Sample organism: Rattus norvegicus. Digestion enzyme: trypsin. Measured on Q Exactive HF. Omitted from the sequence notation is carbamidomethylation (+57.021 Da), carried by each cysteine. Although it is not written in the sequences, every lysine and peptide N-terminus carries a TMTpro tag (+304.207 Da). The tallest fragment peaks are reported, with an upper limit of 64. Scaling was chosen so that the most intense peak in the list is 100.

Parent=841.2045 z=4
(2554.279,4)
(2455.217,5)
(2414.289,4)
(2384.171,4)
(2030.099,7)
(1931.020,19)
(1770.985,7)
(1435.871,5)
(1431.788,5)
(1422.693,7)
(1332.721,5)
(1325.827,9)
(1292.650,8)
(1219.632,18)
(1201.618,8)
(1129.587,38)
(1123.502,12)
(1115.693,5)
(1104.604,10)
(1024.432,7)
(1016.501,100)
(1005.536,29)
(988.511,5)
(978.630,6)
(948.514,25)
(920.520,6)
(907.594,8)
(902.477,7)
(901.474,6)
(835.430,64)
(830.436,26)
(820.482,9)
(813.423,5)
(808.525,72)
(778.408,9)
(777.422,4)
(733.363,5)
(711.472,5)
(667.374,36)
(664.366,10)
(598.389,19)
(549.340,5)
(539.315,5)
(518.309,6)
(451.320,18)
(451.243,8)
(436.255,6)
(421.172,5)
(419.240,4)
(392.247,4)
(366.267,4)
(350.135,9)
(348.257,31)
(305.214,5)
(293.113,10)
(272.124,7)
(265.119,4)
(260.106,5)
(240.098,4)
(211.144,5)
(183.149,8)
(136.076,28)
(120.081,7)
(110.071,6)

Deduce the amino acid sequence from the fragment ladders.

Neutral mass 3360.789 Da (precursor m/z 841.2045, 4+).

y series, read from the C-terminus, starting from water plus a proton (19.018):
y1 451.320: +432.302 = K(+304.21)
y2 598.389: +147.069 = F
y3 711.472: +113.083 = L/I
y4 808.525: +97.053 = P
y5 907.594: +99.069 = V
y6 978.630: +71.036 = A
y7 1115.693: +137.063 = H
y9 1325.827: +210.134 = possibly L/I + P (order not shown)
y ion 1770.985: +445.158 = a gap of unknown composition
y ion 1931.020: +160.035 = C(+57.02)
y ion 2030.099: +99.079 = V
y ion 2414.289: +384.190 = a gap of unknown composition
Delta mass, final y ion to intact peptide (MH+): 947.51 = a gap of unknown composition

From a start of one proton (1.007), the b ions read from the N-terminal end:
b1 436.255: +435.248 = M with the terminal +304.21
b2 549.340: +113.085 = L/I
b3 664.366: +115.026 = D
b4 778.408: +114.042 = N
b5 835.430: +57.022 = G
b6 948.514: +113.084 = L/I
b7 1005.536: +57.022 = G
b8 1104.604: +99.068 = V
b9 1219.632: +115.028 = D
b10 1332.721: +113.089 = L/I
b11 1431.788: +99.067 = V
b ion 2384.171: +952.383 = a gap of unknown composition
b ion 2455.217: +71.046 = A
b ion 2554.279: +99.062 = V

What the steps support is MLDNGLGVDLVC<445.158><210.134>HAVPLFK; they leave the rest open. I and L are not distinguished.

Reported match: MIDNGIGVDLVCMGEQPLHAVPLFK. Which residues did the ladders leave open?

MGEQ accounts for the 445.158 gap (calc. 445.163).
PL accounts for the 210.134 gap (calc. 210.137).
Total: 3360.789 Da calculated, 3360.789 Da from the precursor.

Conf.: 99%
Interpreted peaks: 808.53 (y4) | 835.43 (b5) | 1005.54 (b7) | 948.51 (b6) | 598.39 (y2) | 1931.02 (y14) | 451.32 (y1) | 1219.63 (b9) | 664.37 (b3) | 1104.60 (b8) | 778.41 (b4) | 1325.83 (y9) | 820.48 (y12^2) | 907.59 (y5) | 1201.62 (b9-H2O) | 183.15 (internal PL-CO) | 1770.99 (y13) | 272.12 (internal GVD) | 120.08 (immonium F) | 2030.10 (y15) | 920.52 (a6) | 978.63 (y6) | 518.31 (internal PLHAV) | 110.07 (immonium H) | 436.26 (b1) | 1115.69 (y7) | 260.11 (internal VC) | 2455.22 (b20) | 305.21 (intact tag) | 211.14 (internal PL) | 549.34 (b2) | 711.47 (y3) | 1332.72 (b10) | 1431.79 (b11) | 988.51 (b7-NH3) | 2384.17 (b19) | 419.24 (internal PLHA) | 2554.28 (b21) | 2414.29 (y19)